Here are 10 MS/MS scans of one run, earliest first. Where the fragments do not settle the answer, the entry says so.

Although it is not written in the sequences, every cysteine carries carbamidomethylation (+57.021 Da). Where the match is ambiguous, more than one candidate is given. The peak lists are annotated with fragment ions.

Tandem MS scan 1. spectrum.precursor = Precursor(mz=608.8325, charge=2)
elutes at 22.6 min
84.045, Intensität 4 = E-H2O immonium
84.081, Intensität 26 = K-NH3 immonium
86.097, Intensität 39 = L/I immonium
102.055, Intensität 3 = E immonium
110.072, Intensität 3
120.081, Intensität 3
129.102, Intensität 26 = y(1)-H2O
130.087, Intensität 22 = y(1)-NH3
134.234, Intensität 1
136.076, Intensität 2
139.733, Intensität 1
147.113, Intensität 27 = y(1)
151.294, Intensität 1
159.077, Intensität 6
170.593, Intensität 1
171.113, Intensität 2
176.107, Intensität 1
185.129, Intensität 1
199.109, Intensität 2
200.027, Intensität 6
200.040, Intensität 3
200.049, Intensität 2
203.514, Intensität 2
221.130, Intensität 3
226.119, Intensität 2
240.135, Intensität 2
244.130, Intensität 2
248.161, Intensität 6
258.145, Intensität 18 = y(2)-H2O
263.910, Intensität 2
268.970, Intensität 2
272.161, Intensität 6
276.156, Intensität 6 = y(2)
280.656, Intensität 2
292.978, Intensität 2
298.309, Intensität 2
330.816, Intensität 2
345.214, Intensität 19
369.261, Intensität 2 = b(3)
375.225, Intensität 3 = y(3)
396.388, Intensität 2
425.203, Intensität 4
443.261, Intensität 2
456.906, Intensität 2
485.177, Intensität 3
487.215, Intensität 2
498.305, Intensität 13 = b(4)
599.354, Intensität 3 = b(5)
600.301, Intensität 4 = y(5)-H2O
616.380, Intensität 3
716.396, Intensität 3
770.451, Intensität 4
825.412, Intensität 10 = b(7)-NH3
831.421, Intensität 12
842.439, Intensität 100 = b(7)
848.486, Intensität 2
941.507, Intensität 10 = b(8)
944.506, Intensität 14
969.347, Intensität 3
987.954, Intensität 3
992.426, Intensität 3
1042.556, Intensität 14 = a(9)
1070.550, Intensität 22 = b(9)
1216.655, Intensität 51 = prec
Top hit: RLVETQDVEK
Assignment confidence: very likely
Precursor neutral mass: 1215.650 Da | Order not fixed by the main ion series: R1-V3, Q6-D7

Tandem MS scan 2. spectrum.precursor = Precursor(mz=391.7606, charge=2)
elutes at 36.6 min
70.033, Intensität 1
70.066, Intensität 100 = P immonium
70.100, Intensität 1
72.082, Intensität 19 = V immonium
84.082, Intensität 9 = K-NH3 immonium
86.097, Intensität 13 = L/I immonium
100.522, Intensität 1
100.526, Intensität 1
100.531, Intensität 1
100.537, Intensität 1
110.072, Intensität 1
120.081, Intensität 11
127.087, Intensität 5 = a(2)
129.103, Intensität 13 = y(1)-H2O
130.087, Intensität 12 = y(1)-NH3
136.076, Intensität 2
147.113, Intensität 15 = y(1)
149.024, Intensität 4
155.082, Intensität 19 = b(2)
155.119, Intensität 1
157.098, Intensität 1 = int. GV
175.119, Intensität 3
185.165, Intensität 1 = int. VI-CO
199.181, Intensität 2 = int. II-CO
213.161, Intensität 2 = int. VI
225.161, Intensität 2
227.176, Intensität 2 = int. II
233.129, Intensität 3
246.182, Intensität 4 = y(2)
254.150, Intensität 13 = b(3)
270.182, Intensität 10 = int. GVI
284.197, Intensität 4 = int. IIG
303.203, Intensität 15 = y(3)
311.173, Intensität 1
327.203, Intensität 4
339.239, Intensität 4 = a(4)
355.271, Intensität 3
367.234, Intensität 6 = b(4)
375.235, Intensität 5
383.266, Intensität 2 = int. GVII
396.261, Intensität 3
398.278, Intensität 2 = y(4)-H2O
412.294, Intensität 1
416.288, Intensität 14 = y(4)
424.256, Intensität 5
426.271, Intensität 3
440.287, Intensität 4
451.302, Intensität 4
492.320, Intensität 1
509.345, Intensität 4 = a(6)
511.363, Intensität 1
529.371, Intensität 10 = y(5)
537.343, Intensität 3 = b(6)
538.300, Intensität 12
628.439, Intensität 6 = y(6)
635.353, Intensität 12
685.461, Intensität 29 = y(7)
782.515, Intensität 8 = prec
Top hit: PGVIIGVK
Assignment confidence: very likely
Precursor neutral mass: 781.507 Da | Order not fixed by the main ion series: none

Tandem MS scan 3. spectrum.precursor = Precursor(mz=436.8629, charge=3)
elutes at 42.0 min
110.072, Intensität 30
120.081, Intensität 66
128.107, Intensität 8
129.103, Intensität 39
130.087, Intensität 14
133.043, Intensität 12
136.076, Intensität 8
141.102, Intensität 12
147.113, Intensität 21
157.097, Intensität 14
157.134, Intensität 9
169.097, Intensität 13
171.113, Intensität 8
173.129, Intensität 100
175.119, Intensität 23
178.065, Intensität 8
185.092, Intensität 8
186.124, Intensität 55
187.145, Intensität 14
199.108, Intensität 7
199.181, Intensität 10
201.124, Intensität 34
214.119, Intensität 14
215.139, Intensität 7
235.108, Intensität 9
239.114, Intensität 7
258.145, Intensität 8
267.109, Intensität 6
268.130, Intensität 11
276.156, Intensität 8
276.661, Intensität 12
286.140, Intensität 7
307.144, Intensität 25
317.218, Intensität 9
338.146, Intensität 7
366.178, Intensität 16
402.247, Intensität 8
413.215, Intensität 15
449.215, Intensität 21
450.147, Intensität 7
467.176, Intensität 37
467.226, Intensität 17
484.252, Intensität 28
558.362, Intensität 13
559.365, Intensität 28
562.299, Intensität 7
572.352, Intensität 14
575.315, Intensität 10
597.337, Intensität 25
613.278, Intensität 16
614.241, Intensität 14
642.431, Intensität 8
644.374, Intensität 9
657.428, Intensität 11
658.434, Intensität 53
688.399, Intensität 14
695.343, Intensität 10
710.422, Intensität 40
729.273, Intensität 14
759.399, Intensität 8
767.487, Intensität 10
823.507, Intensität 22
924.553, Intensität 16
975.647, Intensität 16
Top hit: unknown
Precursor neutral mass: 1307.567 Da

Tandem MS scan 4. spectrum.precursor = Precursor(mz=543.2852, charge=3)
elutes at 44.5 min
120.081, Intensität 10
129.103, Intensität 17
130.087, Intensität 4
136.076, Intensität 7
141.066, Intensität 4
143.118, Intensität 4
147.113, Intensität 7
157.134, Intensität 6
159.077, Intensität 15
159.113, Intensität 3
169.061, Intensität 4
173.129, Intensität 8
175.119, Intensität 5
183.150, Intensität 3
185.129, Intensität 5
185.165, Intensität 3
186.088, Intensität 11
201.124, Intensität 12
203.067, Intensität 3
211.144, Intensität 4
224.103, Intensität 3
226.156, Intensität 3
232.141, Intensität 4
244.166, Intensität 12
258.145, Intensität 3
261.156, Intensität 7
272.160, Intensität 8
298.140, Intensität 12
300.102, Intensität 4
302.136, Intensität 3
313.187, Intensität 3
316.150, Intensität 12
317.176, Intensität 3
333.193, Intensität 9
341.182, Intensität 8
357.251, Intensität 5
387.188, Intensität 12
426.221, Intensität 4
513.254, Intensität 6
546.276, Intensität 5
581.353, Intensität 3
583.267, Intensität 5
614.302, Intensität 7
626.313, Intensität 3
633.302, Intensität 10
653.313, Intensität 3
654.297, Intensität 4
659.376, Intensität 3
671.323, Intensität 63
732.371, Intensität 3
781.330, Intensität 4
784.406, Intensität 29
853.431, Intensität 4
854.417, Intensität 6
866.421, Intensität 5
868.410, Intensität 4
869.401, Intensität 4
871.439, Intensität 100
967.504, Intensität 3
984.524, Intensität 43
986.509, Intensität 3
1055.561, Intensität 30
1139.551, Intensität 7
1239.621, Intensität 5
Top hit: no reliable match
Precursor neutral mass: 1626.834 Da

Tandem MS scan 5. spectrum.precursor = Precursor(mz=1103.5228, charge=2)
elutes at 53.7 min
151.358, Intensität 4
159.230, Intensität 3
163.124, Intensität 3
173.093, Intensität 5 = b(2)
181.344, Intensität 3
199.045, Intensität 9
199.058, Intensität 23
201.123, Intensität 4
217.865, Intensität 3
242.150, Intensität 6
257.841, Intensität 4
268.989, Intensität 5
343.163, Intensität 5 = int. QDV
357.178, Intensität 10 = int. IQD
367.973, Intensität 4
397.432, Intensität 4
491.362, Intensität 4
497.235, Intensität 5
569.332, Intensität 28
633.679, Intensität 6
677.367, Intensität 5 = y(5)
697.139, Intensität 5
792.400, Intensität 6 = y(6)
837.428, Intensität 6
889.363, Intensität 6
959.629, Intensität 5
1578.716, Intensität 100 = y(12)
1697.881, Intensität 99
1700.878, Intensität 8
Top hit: TAIQDVPYFSYEDCEIKK
Assignment confidence: toss-up
Precursor neutral mass: 2205.031 Da

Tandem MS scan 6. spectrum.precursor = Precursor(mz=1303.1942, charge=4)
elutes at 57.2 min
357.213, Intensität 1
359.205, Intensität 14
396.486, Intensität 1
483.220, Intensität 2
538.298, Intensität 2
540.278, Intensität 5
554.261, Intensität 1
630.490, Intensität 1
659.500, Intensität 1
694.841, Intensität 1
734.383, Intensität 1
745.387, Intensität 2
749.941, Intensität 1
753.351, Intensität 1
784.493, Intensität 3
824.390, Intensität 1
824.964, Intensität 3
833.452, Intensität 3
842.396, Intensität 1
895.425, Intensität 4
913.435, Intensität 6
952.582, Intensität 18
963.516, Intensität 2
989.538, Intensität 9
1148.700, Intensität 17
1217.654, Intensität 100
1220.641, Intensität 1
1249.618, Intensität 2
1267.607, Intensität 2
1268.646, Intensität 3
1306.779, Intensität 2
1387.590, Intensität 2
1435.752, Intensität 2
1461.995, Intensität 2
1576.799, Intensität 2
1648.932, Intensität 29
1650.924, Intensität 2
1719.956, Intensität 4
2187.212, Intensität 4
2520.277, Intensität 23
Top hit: none found
Precursor neutral mass: 5208.748 Da

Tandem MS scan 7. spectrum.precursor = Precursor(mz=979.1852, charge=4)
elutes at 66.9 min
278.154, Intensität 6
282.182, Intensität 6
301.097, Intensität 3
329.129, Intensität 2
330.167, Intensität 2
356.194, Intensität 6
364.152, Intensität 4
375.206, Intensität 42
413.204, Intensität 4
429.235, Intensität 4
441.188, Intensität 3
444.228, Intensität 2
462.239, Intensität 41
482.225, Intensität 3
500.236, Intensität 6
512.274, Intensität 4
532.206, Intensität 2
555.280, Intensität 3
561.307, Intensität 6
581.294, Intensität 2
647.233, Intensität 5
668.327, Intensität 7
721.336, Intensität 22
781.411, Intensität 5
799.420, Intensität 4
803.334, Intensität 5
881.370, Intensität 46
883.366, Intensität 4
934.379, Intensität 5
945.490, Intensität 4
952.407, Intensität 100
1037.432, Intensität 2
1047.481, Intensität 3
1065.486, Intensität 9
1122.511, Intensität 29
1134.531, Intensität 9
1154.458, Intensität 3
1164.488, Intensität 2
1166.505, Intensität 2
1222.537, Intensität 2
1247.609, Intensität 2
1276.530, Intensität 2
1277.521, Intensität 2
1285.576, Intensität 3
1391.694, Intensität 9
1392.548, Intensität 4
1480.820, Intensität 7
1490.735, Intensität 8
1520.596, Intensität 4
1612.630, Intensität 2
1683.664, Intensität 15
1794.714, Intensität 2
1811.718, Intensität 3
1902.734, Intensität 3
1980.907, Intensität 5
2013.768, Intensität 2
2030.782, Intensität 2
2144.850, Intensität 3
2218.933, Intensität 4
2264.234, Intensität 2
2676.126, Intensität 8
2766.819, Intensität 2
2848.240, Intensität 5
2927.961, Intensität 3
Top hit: no peptide assigned
Precursor neutral mass: 3912.712 Da
Part of the spectrum fits: VSIETSSIQYENDDLMRPDFGDDYGIACCVSPMK [z=4] - y(2) 278.154, y(3) 375.206, b(4) 429.235, y(4) 462.239, y(5) 561.307, y(6) 721.336, y(7) 881.370, b(9) 945.490, y(8) 952.407, y(9) 1065.486, y(10) 1122.511, y(11) 1285.576, y(19) 2218.933, y(23) 2676.126, b(25) 2848.240

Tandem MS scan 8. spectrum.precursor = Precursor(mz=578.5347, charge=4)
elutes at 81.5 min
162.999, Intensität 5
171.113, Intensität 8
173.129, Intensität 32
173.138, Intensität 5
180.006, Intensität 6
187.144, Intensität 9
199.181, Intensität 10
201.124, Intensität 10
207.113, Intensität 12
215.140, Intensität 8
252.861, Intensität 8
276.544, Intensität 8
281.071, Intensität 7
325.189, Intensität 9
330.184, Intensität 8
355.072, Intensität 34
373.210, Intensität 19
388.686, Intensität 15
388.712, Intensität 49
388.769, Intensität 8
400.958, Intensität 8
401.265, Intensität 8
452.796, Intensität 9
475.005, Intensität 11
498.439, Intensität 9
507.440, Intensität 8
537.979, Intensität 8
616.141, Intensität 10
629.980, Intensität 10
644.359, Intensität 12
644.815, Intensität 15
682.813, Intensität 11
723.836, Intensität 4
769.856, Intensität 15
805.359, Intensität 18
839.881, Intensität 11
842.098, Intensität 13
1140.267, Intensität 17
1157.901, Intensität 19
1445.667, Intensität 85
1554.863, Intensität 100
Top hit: no confident match
Precursor neutral mass: 2310.110 Da

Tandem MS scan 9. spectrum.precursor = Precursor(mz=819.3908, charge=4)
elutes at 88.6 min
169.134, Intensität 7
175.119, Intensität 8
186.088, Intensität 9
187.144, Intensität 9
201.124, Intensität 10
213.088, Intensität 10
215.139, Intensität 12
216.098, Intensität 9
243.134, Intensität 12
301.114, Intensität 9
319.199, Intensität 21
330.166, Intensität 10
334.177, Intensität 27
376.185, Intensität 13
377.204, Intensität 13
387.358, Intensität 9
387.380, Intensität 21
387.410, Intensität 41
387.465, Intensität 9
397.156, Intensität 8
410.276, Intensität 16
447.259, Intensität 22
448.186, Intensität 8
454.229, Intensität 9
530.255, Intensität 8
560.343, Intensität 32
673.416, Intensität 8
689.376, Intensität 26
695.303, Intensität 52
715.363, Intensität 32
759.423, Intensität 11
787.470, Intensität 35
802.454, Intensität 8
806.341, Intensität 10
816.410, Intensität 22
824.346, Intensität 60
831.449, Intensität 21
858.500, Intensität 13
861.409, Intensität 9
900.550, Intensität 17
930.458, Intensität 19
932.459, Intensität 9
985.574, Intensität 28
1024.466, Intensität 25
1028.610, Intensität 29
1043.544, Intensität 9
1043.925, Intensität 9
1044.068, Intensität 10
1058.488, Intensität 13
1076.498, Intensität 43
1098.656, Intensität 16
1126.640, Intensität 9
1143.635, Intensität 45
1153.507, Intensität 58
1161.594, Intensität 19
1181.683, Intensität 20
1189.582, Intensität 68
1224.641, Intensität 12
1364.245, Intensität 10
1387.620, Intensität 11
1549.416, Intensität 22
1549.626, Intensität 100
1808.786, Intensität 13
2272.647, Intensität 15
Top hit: unidentified
Precursor neutral mass: 3273.534 Da
Part of the spectrum fits: AVYLEKPLAITIDGALNILQTAK [z=3] - y(3) 319.199, b(3) 334.177, b(4) 447.259, y(5) 560.343, y(7) 787.470, y(8) 900.550, b(9) 985.574, y(10) 1028.610, b(10) 1098.656, y(11) 1143.635

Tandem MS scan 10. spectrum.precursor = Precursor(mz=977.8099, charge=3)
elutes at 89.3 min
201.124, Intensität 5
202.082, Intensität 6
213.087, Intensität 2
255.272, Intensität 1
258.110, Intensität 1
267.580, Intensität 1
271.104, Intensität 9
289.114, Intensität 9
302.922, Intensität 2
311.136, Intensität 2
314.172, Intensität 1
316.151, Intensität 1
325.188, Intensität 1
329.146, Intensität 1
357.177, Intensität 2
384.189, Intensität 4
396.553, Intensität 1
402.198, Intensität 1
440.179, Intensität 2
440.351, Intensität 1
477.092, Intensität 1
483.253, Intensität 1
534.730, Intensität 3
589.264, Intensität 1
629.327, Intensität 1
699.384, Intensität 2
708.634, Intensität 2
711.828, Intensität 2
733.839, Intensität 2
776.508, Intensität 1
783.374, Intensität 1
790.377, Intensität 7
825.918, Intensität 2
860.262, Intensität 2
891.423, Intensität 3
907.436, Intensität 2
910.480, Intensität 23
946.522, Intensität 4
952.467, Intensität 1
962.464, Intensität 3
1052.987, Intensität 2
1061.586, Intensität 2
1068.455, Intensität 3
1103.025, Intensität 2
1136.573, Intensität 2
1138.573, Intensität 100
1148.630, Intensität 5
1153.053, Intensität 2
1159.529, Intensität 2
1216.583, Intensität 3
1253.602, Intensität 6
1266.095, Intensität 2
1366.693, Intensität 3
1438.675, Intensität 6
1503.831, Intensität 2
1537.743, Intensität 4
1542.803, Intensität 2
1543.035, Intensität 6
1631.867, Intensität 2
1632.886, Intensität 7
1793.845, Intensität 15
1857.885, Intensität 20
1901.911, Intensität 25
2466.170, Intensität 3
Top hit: unassigned
Precursor neutral mass: 2930.408 Da

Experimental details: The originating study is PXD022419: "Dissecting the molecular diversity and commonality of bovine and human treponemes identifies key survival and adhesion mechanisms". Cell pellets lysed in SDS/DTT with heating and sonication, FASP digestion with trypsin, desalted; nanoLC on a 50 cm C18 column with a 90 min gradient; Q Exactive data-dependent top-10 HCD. Sample conditions: organism: Treponema phagedenis; material: cell pellet. The proteins underwent trypsin digestion. Note that the instrument was Q Exactive.